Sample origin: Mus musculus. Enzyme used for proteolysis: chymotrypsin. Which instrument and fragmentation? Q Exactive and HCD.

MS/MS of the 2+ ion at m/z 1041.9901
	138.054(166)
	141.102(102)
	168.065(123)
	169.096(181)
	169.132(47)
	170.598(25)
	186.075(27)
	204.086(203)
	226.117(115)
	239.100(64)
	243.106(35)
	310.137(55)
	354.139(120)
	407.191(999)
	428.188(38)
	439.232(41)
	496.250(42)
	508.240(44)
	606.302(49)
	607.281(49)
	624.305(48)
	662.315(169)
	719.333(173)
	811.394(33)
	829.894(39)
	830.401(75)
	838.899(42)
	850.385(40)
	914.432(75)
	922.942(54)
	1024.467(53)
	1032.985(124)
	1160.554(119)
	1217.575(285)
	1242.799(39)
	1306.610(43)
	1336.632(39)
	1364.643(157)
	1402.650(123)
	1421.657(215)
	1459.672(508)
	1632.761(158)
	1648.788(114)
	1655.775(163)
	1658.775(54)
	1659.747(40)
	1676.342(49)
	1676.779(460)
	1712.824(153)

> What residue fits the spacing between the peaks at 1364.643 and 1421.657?
Gap of 57.014 observed, consistent with residue mass 57.021 for glycine (G).

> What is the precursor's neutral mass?
Computed: 2081.966 Da. Method: (m/z − 1.00728) × 2.

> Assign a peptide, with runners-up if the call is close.
* GQGGAGPVGGQGPRGMGPGTPAGY (99%)

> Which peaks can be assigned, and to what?
- y2, 239.100
- y3, 310.137
- y4, 407.191
- y5, 508.240
- y7, 662.315
- y8, 719.333
- y9, 850.385
- y12, 1160.554
- y13, 1217.575
- y15, 1402.650
- y16, 1459.672
- y18, 1655.775
- y19, 1712.824
- b3, 243.106
- b6, 428.188
- b8, 624.305
- b16, 1364.643
- b17, 1421.657
- b20, 1676.779
- b20^2, 838.899
- b22^2, 922.942
- b5-NH3, 354.139
- b8-H2O, 606.302
- b8-NH3, 607.281
- b20-H2O, 1658.775
- b20-NH3, 1659.747
- b20-H2O^2, 829.894
- b20-NH3^2, 830.401
- b22-NH3^2, 914.432
- a20, 1648.788
- precursor-H2O^2, 1032.985
- PA-CO internal, 141.102
- PA internal, 169.096
- AGP internal, 226.117
- PVGGQ internal, 439.232
- PVGGQG internal, 496.250

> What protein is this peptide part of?
Splicing factor, proline- and glutamine-rich (Sfpq, Q8VIJ6), residues 660 to 683.

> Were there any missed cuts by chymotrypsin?
Missed sites: 0.